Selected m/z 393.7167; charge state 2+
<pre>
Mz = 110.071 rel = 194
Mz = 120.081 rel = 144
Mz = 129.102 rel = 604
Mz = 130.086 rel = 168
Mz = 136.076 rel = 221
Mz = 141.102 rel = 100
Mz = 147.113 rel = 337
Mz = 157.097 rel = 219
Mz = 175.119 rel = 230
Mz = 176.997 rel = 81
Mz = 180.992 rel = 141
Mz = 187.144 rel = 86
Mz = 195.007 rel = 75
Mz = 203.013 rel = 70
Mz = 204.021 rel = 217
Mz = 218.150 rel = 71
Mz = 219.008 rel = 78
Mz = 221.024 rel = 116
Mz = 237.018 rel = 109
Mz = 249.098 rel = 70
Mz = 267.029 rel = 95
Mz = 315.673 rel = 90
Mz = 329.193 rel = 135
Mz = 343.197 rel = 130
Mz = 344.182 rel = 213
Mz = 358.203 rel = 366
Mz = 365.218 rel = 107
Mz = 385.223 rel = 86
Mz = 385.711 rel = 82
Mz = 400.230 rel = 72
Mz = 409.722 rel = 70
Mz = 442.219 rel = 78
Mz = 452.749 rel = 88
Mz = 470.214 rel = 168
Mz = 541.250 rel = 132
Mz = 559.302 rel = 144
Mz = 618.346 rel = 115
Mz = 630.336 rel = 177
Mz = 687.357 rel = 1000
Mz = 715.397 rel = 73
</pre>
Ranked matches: {"VGAGHFAK": 0.99}
Elemental formula: C36H55N11O9; Calculated monoisotopic mass: 785.4184 Da; Mass error: +0.5 ppm; Intensity explained: 51%; Observed mass: 785.419 Da; Order not shown by the fragments: G4-H5
Annotation: {"147.113": "y1", "218.150": "y2", "365.218": "y3", "559.302": "y5", "630.336": "y6", "315.673": "y6^2+", "687.357": "y7", "344.182": "y7^2+", "157.097": "b2", "130.086": "y1-NH3", "129.102": "a2", "110.071": "immonium H", "120.081": "immonium F"}

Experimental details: enzyme=trypsin. Precursors were fragmented using HCD; instrument: Orbitrap Exploris 480.